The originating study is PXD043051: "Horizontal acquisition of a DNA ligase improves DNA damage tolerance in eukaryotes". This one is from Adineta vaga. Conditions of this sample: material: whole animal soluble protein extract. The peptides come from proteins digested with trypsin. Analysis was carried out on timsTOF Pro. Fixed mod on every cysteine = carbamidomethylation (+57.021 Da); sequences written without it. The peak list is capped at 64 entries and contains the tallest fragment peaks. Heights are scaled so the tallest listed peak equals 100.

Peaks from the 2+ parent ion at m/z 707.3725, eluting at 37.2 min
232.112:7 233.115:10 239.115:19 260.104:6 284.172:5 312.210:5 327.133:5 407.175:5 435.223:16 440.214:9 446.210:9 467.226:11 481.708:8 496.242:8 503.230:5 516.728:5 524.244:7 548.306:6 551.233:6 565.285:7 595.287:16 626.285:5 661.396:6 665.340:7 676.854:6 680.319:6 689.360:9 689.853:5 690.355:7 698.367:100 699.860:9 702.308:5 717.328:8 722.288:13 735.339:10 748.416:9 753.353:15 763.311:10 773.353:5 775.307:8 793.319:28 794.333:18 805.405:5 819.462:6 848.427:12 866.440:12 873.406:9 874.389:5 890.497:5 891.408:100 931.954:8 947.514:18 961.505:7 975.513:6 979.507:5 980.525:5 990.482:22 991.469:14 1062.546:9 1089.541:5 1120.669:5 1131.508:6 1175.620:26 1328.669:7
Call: HTLDGAASLLNSSK (prob. 99%)
Calculated mass: 1412.7260 Da
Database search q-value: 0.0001
Measured neutral mass: 1412.730 Da
Fragment matches: 239.12 [b2], 435.22 [y4], 467.23 [b4], 524.24 [b5], 548.31 [y5], 595.29 [b6], 661.40 [y6], 698.37 [precursor-H2O²⁺], 735.34 [b8-H2O], 748.42 [y7], 753.35 [b8], 819.46 [y8], 848.43 [b9-H2O], 866.44 [b9], 890.50 [y9], 947.51 [y10], 961.51 [b10-H2O], 1062.55 [y11], 1175.62 [y12]